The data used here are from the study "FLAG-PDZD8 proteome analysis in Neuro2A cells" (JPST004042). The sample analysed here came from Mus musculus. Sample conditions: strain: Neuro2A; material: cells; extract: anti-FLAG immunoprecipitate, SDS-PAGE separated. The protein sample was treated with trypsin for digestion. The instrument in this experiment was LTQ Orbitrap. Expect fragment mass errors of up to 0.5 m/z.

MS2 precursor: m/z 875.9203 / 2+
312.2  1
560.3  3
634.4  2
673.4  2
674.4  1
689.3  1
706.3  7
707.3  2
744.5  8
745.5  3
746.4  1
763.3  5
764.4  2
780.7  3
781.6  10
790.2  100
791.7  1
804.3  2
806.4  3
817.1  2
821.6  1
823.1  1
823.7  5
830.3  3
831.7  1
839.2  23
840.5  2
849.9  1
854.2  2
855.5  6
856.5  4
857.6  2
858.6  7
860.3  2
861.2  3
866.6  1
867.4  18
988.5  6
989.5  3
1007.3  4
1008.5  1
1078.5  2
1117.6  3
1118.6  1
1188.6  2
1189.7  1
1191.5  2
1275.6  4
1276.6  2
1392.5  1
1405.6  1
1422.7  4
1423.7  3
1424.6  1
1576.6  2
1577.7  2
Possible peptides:
1. (+57.02)-DRFSAEDEALSNIAR, 85%
2. D(+57.02)RFSAEDEALSNIAR, 5%
Formula: C72H115N23O28
Mass error: -1.2 ppm
Matched intensity: 59%
Bonds covered: 10 of 14
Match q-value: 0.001
Annotated peaks (top candidate): y5+ 560.3; y6+ 673.4; y6+ iso1 674.4; y7+ 744.5; y7+ iso1 745.5; b6+ 763.3; b6+ iso1 764.4; y14++ 790.2; y8-H2O+ 855.5; b7-NH3+ 861.2; y9+ 988.5; b8+ 1007.3; b9+ 1078.5; y10+ 1117.6; y10+ iso1 1118.6; y11+ 1188.6; y11+ iso1 1189.7; b10+ 1191.5; y12+ 1275.6; y12+ iso1 1276.6; y13+ 1422.7; y13+ iso1 1423.7; b14+ 1576.6; b14+ iso1 1577.7